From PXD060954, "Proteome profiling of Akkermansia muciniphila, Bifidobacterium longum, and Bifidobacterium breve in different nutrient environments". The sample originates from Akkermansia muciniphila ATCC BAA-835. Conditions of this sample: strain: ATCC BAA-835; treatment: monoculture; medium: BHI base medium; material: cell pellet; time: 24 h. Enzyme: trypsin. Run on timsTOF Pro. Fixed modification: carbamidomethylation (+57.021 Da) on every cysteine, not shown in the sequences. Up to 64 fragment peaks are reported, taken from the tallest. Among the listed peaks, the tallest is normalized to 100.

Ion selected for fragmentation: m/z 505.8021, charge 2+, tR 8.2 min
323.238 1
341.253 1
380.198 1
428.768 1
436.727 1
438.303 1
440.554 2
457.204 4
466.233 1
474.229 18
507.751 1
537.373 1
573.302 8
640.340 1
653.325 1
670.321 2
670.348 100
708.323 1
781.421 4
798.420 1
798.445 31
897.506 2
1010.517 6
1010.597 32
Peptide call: LVKPVPSDR 0.99
Formula: C45H79N13O13; Precursor error: -2.4 ppm; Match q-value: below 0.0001; Measured neutral mass: 1009.590 Da; Order not fixed by the main ion series: P6-R9
Peak identities: b3-H2O 323.238, b3 341.253, b4 438.303, y4-NH3 457.204, y4 474.229, b5 537.373, y5 573.302, y6-NH3 653.325, y6 670.348, y7-NH3 781.421, y7 798.445, y8 897.506, parent 1010.597